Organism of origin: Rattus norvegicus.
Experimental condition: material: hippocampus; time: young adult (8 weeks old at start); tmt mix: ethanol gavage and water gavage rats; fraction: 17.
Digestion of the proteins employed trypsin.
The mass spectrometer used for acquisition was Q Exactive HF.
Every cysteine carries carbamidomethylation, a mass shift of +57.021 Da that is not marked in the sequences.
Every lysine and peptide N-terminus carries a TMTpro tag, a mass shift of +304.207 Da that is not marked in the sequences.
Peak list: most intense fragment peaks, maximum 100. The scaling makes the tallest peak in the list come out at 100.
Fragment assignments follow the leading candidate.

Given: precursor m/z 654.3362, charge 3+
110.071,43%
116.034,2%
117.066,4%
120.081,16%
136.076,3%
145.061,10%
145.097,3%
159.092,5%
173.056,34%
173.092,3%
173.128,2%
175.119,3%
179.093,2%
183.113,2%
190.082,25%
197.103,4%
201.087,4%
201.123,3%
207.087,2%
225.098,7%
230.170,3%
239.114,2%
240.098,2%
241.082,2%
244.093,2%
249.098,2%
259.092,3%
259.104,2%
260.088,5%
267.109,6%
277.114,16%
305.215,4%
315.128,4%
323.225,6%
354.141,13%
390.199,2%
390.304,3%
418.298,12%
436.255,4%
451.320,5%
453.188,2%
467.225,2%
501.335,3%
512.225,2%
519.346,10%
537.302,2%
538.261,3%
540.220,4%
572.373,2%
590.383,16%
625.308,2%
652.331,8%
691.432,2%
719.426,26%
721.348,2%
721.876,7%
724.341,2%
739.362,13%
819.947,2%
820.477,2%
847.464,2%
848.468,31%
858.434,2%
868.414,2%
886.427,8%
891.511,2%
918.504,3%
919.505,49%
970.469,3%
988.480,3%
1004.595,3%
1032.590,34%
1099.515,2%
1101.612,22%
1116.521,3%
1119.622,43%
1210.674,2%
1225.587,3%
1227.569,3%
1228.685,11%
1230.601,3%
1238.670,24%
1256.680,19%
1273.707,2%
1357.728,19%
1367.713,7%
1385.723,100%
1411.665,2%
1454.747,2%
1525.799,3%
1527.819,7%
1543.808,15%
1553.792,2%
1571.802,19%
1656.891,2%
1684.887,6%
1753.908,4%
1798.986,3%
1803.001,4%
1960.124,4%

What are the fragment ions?
y2 at 190.082 | y3 at 277.114 | y4 at 390.199 | b1 at 418.298 | b2 at 519.346 | b3 at 590.383 | b4 at 719.426 | b5 at 848.468 | b6 at 919.505 | b7 at 1032.590 | b8 at 1119.622 | b9 at 1256.680 | b10 at 1385.723 | b11 at 1571.802 | b12 at 1684.887 | y1-NH3 at 116.034 | y2-NH3 at 173.056 | y3-H2O at 259.104 | y3-NH3 at 260.088 | b2-H2O at 501.335 | b3-H2O at 572.373 | b8-H2O at 1101.612 | b9-H2O at 1238.670 | b10-H2O at 1367.713 | b11-H2O at 1553.792 | b13-H2O at 1753.908 | a1 at 390.304 | a4 at 691.432 | a5 at 820.477 | a6 at 891.511 | a7 at 1004.595 | a9 at 1228.685 | a10 at 1357.728 | a11 at 1543.808 | a12 at 1656.891 | internal SG-CO at 117.066 | internal SG at 145.061 | internal TA-CO at 145.097 | internal TA at 173.092 | internal IS-CO at 173.128 | internal IS-H2O at 183.113 | internal SH-CO at 197.103 | internal AE at 201.087 | internal IS at 201.123 | internal SH-H2O at 207.087 | internal SH at 225.098 | internal HE-CO at 239.114 | internal EE-H2O at 241.082 | internal HE-H2O at 249.098 | internal EE at 259.092 | internal HE at 267.109 | internal SHE at 354.141 | internal HEW at 453.188 | internal ISHE at 467.225 | internal SHEW at 540.220 | immonium H at 110.071 | immonium W at 159.092 | tag ion at 305.215

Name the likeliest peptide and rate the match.
ITAEEAISHEWISGN
Confidence: confident

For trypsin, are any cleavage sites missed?
Missed cleavages: none.

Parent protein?
CaM kinase-like vesicle-associated protein (Camkv, Q63092), residues 275 to 289.

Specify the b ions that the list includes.
b1, b2, b3, b4, b5, b6, b7, b8, b9, b10, b11 and b12.